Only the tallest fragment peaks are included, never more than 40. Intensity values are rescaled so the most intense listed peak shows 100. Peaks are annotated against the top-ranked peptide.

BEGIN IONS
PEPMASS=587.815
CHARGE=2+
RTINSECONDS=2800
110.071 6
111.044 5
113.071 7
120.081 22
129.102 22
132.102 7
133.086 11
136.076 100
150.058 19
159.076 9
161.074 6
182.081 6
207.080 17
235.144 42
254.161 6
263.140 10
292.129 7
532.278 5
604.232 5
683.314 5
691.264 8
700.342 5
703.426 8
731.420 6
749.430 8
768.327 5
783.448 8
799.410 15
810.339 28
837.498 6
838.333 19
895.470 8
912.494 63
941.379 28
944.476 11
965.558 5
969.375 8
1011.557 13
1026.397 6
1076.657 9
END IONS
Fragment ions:
y(1)	182.081
y(5)	700.342
y(6)	799.410
y(7)	912.494
y(8)	1011.557
b(2)	263.140
y(2)-H2O	292.129
y(5)-NH3	683.314
y(7)-NH3	895.470
a(2)	235.144
immonium Y	136.076
Top candidate: YVIVRAYQY (prob. 99%)
Modifications: none
Share of listed intensity explained: 47%
Backbone bonds with an ion: 5 of 8
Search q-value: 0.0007
Protein: Solute carrier family 35 member F2 (SLC35F2, Q8IXU6)
Position in protein: 123-131
Protein's organism: Homo sapiens
Measured neutral mass: 1173.615 Da

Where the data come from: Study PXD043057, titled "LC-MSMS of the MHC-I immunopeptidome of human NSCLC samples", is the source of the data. The biological source of the sample is Homo sapiens. Experimental condition: material: lung tumor tissue; clinical group: non-small cell lung carcinoma; extract: MHC class I immunoprecipitation (W6/32), eluted peptides. Protease treatment was omitted before the peptides were measured. Spectra from orbitrap.